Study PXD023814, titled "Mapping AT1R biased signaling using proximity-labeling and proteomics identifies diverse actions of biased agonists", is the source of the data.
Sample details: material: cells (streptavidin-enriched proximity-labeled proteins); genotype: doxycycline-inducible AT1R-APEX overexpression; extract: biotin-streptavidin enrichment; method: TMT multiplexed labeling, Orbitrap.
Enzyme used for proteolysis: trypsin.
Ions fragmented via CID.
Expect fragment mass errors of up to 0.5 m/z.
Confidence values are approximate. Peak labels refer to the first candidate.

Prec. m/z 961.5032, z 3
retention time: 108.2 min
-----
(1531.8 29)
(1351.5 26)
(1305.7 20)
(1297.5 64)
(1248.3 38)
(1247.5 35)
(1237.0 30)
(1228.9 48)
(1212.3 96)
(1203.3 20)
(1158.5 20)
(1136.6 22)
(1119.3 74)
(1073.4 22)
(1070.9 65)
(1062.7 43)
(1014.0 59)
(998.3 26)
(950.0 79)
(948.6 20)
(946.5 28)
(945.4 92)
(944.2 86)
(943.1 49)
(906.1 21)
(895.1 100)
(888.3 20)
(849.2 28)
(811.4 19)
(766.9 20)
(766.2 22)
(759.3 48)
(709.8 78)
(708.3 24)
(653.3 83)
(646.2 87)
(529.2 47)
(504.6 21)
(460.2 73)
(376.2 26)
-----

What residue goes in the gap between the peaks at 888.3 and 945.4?
A difference of 57.1 is observed; it matches glycine (G), residue mass 57.0.

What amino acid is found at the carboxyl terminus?
Arginine, i.e. R.

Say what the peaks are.
460.2 y4, 646.2 y5, 759.3 y6, 888.3 y7, 945.4 y8, 1073.4 y9, 1351.5 y11, 529.2 b3, 1158.5 b8, 1305.7 b9, 709.8 b10++, 1531.8 b11, 766.2 b11++, 998.3 b15++, 1062.7 b16++, 1119.3 b17++, 1212.3 b18++, 1247.5 b19++, 1297.5 b20++, 946.5 y8 M+1

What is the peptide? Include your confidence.
[+229.1629]-VSLPEFQQFLLDYQGELWAVDR (very high, 99%)

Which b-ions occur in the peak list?
b3, b8, b9, b10, b11, b15, b16, b17, b18, b19 and b20.

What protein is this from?
1-phosphatidylinositol 4,5-bisphosphate phosphodiesterase gamma-1 (PLCG1, P19174), residues 249 to 270.